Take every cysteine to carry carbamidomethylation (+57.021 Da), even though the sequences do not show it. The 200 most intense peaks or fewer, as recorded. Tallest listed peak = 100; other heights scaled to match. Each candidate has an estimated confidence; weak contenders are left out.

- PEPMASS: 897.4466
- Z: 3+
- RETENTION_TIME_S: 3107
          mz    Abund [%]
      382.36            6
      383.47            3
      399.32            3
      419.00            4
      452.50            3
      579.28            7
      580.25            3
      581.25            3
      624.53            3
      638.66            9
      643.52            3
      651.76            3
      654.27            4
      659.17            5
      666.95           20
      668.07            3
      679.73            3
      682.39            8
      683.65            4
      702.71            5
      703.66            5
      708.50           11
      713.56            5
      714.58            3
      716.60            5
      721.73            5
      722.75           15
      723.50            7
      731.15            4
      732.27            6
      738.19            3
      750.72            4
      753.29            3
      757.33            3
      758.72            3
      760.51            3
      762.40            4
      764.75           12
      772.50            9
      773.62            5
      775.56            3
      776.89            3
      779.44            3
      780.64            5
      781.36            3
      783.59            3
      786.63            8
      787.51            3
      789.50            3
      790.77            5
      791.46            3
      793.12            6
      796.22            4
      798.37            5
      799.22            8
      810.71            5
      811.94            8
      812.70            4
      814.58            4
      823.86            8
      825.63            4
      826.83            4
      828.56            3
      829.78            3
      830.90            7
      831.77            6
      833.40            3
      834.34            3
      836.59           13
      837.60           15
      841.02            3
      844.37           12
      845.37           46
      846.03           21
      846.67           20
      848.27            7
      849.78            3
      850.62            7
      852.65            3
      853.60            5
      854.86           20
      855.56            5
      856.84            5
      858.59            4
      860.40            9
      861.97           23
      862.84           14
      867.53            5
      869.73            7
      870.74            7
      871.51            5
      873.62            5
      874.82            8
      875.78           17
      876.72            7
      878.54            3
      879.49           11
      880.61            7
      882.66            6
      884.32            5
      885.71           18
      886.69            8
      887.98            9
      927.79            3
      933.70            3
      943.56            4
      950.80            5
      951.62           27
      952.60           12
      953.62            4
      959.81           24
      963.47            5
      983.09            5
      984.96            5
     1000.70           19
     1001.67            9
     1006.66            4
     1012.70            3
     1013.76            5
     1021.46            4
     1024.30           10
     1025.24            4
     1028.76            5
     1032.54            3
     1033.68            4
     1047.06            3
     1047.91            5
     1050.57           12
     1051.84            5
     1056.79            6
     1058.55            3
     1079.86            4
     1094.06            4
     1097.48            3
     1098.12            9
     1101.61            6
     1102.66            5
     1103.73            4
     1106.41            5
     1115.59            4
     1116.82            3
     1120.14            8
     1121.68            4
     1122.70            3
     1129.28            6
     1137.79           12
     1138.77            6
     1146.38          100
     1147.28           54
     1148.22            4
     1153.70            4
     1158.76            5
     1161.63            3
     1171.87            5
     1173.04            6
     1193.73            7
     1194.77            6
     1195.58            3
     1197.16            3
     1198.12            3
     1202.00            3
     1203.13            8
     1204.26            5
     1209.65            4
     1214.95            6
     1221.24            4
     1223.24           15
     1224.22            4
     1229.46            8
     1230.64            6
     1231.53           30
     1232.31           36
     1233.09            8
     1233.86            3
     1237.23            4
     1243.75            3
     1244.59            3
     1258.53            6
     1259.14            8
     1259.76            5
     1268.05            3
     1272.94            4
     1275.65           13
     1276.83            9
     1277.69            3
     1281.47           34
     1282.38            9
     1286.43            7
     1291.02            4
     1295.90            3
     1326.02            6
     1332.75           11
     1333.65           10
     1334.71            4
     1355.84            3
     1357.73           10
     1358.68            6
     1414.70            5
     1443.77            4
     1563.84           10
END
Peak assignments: 708.50 = y(5) | 836.59 = y(6) | 951.62 = y(7) | 1050.57 = y(8) | 1275.65 = y(10) | 638.66 = y(10)^2+ | 1332.75 = y(11) | 666.95 = y(11)^2+ | 845.37 = y(14)^2+ | 959.81 = y(16)^2+ | 1024.30 = y(17)^2+ | 1146.38 = y(19)^2+ | 764.75 = y(19)^3+ | 1231.53 = y(21)^2+ | 1281.47 = y(22)^2+ | 854.86 = y(22)^3+ | 399.32 = b(4) | 643.52 = b(6) | 772.50 = b(7) | 885.71 = b(8) | 1000.70 = b(9) | 1101.61 = b(10) | 1357.73 = b(12) | 773.62 = b(7) isotope | 886.69 = b(8) isotope | 952.60 = y(7) isotope | 1001.67 = b(9) isotope | 1102.66 = b(10) isotope | 1276.83 = y(10) isotope | 1333.65 = y(11) isotope | 1358.68 = b(12) isotope
Proposed sequence: KVGNPFELDTQQGPQVDKEQFER at M+1
P(correct): 0.85
Modified residues: none; Calculated monoisotopic mass: 2688.3144 Da; Taxon: Mus musculus; Neutral mass: 2689.318 Da (M+1 peak); Residues whose order the peaks leave open: G3-N4, P5-F6, P14-Q15, E19-R23

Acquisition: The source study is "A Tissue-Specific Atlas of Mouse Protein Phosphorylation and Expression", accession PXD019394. This sample is of Mus musculus origin. Sample details: run type: fraction series; material: brain; extract: whole proteome, in-gel tryptic digest; fraction: 7. Protease used: trypsin. Data were collected with CID fragmentation on LTQ Orbitrap. The fragment scans are low resolution (about ±0.5 m/z).